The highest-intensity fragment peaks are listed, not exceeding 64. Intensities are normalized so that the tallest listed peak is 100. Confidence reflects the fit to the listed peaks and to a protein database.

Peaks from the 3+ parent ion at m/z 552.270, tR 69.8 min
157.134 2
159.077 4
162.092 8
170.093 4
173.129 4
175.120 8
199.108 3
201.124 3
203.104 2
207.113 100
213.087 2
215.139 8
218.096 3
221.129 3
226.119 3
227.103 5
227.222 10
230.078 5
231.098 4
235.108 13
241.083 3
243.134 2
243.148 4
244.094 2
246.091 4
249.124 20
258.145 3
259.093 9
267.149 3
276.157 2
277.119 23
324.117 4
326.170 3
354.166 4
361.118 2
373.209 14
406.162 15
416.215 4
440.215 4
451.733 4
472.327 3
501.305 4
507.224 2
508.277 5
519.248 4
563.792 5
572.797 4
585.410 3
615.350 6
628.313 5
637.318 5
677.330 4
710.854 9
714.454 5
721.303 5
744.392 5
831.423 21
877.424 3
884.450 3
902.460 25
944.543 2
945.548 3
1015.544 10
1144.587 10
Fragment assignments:
m/z 276.157: y2 +EK
m/z 373.209: y3 +P
m/z 501.305: y4 +K
m/z 615.350: y5 +N
m/z 744.392: y6 +E
m/z 831.423: y7 +S
m/z 416.215: y7++
m/z 902.460: y8 +A
m/z 451.733: y8++
m/z 1015.544: y9 +L
m/z 508.277: y9++
m/z 1144.587: y10 +E
m/z 572.797: y10++
m/z 637.318: y11++ +E
m/z 710.854: y12++ +F
m/z 235.108: b2 +SF
m/z 258.145: y2-H2O
m/z 884.450: y8-H2O
m/z 563.792: y10-H2O++
m/z 628.313: y11-H2O++
m/z 207.113: a2
m/z 159.077: internal AS
m/z 199.108: internal PE-CO
m/z 215.139: internal EL-CO
m/z 227.103: internal PE
m/z 231.098: internal EE-CO
m/z 241.083: internal EE-H2O
m/z 243.134: internal EL
m/z 243.148: internal NK
m/z 244.094: internal EN
m/z 249.124: internal FE-CO
m/z 259.093: internal EE
m/z 277.119: internal FE
m/z 406.162: internal FEE
m/z 519.248: internal FEEL
Match: SFFEELASENKPEK
Assignment confidence: 0.99
Calculated monoisotopic mass: 1653.7886 Da
Matched intensity: 76%
Bonds covered: 11 of 13
Protein: ATP-binding cassette sub-family F member 1 (abcf1, Q6NV15)
Protein's organism: Danio rerio

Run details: Species: Danio rerio. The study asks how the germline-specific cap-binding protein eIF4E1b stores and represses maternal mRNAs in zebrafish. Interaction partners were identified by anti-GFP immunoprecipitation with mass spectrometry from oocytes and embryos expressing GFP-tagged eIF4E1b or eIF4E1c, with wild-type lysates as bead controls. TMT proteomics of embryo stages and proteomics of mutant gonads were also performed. Proteins were cut into peptides with trypsin. Peptides were fragmented with HCD.